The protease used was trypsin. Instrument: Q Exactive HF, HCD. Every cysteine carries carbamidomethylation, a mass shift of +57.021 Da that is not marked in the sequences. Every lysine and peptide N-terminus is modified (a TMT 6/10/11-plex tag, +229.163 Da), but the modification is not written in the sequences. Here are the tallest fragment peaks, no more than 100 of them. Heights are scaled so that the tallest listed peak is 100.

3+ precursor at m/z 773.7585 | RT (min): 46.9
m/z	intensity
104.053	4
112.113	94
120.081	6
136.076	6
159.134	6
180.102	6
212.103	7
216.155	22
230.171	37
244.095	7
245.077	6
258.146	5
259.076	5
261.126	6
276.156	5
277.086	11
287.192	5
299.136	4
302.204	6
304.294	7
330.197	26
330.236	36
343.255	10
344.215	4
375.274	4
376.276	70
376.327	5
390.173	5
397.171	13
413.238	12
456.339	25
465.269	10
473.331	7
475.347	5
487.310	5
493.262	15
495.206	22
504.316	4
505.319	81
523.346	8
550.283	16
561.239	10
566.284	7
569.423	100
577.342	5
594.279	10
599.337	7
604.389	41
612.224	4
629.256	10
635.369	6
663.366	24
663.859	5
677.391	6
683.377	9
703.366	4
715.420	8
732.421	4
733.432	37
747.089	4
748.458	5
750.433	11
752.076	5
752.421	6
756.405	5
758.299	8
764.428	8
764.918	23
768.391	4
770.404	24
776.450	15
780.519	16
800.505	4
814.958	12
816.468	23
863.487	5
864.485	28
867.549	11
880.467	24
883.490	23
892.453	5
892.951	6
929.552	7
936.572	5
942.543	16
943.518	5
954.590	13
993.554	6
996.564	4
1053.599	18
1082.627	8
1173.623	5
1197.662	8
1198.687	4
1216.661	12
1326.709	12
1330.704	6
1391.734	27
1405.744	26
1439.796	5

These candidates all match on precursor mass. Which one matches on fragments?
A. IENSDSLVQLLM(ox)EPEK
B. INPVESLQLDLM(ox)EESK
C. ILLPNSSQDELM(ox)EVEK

C, which is ILLPNSSQDELM(ox)EVEK. The counts of b and y ions that match are 3 for A, 2 for B and 15 for C.

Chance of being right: 99%
Interpreted peaks: 376.276 (y1); 505.319 (y2); 604.389 (y3); 733.432 (y4); 880.467 (y5); 993.554 (y6); 343.255 (b1); 456.339 (b2); 569.423 (b3); 780.519 (b5); 867.549 (b6); 954.590 (b7); 1197.662 (b9); 1326.709 (b10); 1439.796 (b11); 487.310 (y2-H2O); 715.420 (y4-H2O); 816.468 (y5-CH4SO); 929.552 (y6-CH4SO); 1173.623 (y8-CH4SO); 936.572 (b7-H2O); 752.421 (p-CH4SO 3+); 299.136 (internal PNS); 629.256 (internal PNSSQD); 104.053 (Imm-M); 230.171 (tag ion)